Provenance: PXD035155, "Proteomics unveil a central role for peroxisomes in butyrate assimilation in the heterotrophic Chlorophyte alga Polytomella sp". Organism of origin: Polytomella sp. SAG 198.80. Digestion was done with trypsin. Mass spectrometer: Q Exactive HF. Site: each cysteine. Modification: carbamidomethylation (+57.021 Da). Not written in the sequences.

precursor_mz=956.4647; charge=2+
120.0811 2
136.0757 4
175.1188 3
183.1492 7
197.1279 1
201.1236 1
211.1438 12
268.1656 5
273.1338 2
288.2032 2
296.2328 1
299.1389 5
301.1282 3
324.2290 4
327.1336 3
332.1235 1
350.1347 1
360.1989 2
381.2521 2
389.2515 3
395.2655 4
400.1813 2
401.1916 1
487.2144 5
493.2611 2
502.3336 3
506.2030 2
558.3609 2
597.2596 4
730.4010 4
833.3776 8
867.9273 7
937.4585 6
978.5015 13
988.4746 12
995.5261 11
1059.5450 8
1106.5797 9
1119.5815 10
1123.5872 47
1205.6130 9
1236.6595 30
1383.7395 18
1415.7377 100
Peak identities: y(1)+ +R (175.12) | y(2)+ +L (288.20) | y(3)+ +T (389.25) | y(4)+ +L (502.33) | y(7)+ +W(diox)QF (995.53) | y(8)+ +Q (1123.59) | y(10)+ +FI (1383.74) | b(2)+ +YY (327.13) | y(7)-NH3+ (978.50) | a(2)+ (299.14) | internal DSF-H2O (332.12) | internal DSF (350.13) | imm(F) (120.08) | imm(Y) (136.08)
First choice: YYDSFIQW(diox)QFLTLR
Chance of being right: 85%
Mods: dioxidation on W8; Elemental formula: C92H126N20O25; Precursor error: -2.9 ppm; Share of listed intensity explained: 31%; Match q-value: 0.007; Observed mass: 1910.915 Da; Order taken from the database: D3-S4, F5-I6, W8-F10